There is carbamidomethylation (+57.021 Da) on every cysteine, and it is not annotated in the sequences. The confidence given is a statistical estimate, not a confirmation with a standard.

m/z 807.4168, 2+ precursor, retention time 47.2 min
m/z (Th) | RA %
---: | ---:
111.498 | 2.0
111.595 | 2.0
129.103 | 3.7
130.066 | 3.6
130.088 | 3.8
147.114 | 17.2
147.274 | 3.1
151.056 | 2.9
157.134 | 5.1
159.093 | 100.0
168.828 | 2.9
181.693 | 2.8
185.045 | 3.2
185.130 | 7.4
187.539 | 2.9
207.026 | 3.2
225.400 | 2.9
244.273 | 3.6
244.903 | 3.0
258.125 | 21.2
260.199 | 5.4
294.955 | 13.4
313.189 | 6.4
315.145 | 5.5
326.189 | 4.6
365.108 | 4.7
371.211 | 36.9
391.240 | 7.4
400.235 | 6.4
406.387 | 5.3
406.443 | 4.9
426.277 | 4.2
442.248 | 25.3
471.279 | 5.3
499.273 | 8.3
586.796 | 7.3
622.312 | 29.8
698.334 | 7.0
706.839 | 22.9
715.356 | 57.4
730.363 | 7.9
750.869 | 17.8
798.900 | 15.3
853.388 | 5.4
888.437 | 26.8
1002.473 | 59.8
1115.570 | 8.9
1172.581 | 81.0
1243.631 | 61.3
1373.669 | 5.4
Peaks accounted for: 147.114 [y1] | 260.199 [y2] | 391.240 [y3] | 730.363 [y6] | 888.437 [y8] | 1002.473 [y9] | 1115.570 [y10] | 1172.581 [y11] | 586.796 [y11++] | 1243.631 [y12] | 622.312 [y12++] | 715.356 [y13++] | 750.869 [y14++] | 185.130 [b2] | 371.211 [b3] | 442.248 [b4] | 499.273 [b5] | 129.103 [y1-H2O] | 130.088 [y1-NH3] | 706.839 [y13-NH3++] | 157.134 [a2] | 471.279 [a5] | 798.900 [precursor-NH3++] | 258.125 [int. AW] | 315.145 [int. WAG] | 159.093 [immonium W]
Best match: LAWAGLNGTHSDMLK (prob. 0.99)
Mods: none
Monoisotopic mass: 1612.8032 Da
Matched intensity: 86%
Bond coverage: 11 of 14
Precursor neutral mass: 1612.819 Da
Order not fixed by the main ion series: G8-T9, H10-D12

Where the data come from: The material is from Homo sapiens. Digested with trypsin. Spectra were acquired by HCD fragmentation.